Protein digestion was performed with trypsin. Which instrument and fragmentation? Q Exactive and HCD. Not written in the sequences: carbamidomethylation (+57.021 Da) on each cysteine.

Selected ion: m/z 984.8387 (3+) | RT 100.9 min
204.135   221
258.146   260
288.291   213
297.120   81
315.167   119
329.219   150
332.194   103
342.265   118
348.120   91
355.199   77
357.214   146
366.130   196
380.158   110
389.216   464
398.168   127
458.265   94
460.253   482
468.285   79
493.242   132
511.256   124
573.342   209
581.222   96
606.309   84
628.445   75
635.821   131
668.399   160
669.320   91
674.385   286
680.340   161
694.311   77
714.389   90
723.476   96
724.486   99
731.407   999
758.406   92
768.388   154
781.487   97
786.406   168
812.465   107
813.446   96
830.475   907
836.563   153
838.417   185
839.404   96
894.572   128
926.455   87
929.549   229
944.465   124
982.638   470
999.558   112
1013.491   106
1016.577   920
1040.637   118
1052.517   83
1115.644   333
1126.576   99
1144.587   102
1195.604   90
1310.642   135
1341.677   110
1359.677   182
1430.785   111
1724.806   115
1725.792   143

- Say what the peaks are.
  204.135 y2 | 332.194 y3 | 389.216 y4 | 460.253 y5 | 573.342 y6 | 674.385 y7 | 731.407 y8 | 830.475 y9 | 929.549 y10 | 1016.577 y11 | 1115.644 y12 | 1430.785 y15 | 258.146 b3 | 357.214 b4 | 458.265 b5 | 786.406 b9 | 944.465 b11 | 1144.587 b13 | 1359.677 b16 | 1724.806 b19 | 315.167 y3-NH3 | 812.465 y9-H2O | 813.446 y9-NH3 | 999.558 y11-NH3 | 669.320 b8-H2O | 768.388 b9-H2O | 926.455 b11-H2O | 1013.491 b12-H2O | 1126.576 b13-H2O | 1341.677 b16-H2O | 329.219 a4 | 758.406 a9 | 348.120 internal YSD-H2O | 366.130 internal YSD

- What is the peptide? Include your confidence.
  1. TVGVTN[Deamidated]GGVGTSLSGAYSDLVSVVGTLAGQGK - 95%

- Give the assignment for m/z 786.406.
  At m/z 786.406: b9, corresponding to the first 9 residues (TVGVTNGGV), charge 1+.